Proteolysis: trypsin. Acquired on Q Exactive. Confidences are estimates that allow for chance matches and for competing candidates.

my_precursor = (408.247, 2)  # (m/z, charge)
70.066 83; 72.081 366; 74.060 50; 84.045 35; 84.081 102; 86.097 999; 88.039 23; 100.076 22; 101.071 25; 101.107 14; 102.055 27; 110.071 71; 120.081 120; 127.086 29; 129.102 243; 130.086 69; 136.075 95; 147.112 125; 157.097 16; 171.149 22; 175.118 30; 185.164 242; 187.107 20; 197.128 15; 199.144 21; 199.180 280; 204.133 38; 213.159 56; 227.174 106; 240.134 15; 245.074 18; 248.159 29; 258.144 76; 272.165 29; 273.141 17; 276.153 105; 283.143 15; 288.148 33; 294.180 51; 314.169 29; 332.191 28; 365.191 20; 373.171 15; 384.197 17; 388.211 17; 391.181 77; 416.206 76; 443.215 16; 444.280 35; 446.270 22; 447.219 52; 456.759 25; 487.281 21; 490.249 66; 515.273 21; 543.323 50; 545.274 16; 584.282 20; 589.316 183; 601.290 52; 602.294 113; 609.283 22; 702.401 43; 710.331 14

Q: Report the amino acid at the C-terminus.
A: Lysine, i.e. K.

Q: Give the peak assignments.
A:
147.112  y1 +K
276.153  y2 +E
391.181  y3 +D
490.249  y4 +V
589.316  y5 +V
702.401  y6 +L
227.174  b2 +LL
129.102  y1-H2O
130.086  y1-NH3
258.144  y2-H2O
373.171  y3-H2O
199.180  a2
171.149  int VV-CO
185.164  int LV-CO
199.144  int VV
213.159  int LV
245.074  int DE
314.169  int VVD
443.215  int VVDE
72.081  imm. V
84.045  imm. E-H2O
84.081  imm. K-NH3
86.097  imm. L/I
88.039  imm. D
101.107  imm. K
102.055  imm. E

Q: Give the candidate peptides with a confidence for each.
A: LLVVDEK
Conf.: 0.95

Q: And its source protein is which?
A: Putative inosine-5'-monophosphate dehydrogenase 1 (IMD1, P39567), residues 212 to 218 (not unique: other genes encoding it, 2).

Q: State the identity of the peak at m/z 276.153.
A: What appears at m/z 276.153 is y2, namely the last 2 residues (EK), charge 1+.

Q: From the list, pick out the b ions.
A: b2.

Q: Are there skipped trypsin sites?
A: Zero.